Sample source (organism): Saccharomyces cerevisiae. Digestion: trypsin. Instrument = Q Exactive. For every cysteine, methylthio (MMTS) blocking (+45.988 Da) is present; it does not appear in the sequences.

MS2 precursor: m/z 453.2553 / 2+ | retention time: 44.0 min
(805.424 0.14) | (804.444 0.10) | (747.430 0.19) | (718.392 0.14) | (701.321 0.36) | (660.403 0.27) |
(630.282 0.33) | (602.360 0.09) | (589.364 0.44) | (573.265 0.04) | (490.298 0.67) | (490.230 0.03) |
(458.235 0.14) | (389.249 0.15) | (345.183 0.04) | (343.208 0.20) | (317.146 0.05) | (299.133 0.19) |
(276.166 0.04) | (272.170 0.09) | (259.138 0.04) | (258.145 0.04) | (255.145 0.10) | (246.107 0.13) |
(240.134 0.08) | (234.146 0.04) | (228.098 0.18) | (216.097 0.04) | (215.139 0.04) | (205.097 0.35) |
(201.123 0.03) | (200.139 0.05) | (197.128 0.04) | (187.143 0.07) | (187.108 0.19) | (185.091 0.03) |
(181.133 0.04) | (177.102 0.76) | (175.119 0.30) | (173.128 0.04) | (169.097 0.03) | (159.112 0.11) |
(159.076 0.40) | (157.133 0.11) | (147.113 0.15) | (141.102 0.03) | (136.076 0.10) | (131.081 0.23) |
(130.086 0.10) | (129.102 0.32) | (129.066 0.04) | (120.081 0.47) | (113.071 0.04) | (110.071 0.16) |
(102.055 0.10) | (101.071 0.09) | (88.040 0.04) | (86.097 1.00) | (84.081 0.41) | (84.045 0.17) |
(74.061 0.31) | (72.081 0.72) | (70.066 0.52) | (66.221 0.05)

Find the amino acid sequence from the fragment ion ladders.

Taking the precursor at m/z 453.2553 with its charge of 2+, we get a neutral mass of 904.496 Da.

y ions in order from the C-terminus, measured from water plus a proton (19.018):
y1 175.119: +156.101 = R
y2 276.166: +101.047 = T
y3 389.249: +113.083 = L/I
y4 490.298: +101.049 = T
y5 589.364: +99.066 = V
y6 660.403: +71.039 = A
y7 747.430: +87.027 = S
Final y -> MH+: 158.07 = possibly A + S, or G + T (order not shown)

The b series is read from the N-terminus and starts from a proton (1.007):
b2 159.076: +158.069 = possibly A + S, or G + T (order not shown)
b3 246.107: +87.031 = S
b4 317.146: +71.039 = A

Partial sequence: {158.069}SAVTLTR. I and L are not distinguished.

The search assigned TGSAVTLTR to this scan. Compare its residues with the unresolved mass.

TG accounts for the 158.069 gap (calc. 158.069).
The whole peptide comes to 904.498 Da, against 904.496 measured.

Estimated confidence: 99%
Peak labels: 72.081 immonium V, 74.061 a1+, 86.097 immonium L/I, 131.081 a2+, 159.076 b2+, 173.128 internal VT-CO, 175.119 y1+, 187.143 internal TL-CO, 197.128 internal TL-H2O, 201.123 internal VT, 215.139 internal TL, 216.097 internal GSA, 228.098 b3-H2O+, 240.134 internal SAV-H2O, 246.107 b3+, 258.145 internal SAV, 259.138 y2-NH3+, 276.166 y2+, 299.133 b4-H2O+, 317.146 b4+, 389.249 y3+, 490.298 y4+, 589.364 y5+, 660.403 y6+, 747.430 y7+